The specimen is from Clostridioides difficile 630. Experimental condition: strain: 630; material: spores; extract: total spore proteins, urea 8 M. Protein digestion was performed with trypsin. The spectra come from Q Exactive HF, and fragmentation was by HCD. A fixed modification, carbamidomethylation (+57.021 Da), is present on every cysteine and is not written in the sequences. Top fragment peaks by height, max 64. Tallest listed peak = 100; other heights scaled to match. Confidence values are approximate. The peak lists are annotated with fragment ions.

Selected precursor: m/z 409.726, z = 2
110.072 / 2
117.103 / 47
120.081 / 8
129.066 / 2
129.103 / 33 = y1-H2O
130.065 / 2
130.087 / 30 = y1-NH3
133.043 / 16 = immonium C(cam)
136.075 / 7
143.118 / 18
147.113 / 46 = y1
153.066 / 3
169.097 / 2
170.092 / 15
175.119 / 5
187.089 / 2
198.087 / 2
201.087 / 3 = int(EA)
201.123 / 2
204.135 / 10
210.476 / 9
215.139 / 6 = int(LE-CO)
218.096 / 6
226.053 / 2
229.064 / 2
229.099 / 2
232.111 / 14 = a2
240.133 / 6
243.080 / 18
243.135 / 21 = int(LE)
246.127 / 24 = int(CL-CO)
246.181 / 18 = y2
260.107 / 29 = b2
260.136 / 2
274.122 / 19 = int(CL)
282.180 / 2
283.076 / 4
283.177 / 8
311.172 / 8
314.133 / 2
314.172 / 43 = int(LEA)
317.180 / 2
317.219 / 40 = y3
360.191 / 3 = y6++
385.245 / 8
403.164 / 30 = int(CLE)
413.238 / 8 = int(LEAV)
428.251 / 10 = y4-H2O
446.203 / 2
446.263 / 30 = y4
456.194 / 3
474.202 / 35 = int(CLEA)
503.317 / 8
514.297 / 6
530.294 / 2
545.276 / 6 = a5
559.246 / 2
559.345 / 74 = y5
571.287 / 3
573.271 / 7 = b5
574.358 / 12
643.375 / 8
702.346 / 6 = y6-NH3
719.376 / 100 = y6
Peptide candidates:
1. VCLEAVK - strong, 90%
2. VCIEAVK - very weak, 10%
PTMs: only the fixed ones | Formula: C35H63N9O11S | Intensity explained: 72% | Bonds covered: 6 of 6 | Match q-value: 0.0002 | Source protein: DUF4116 domain-containing protein (CD630_27510, Q183I8) | Measured neutral mass: 817.437 Da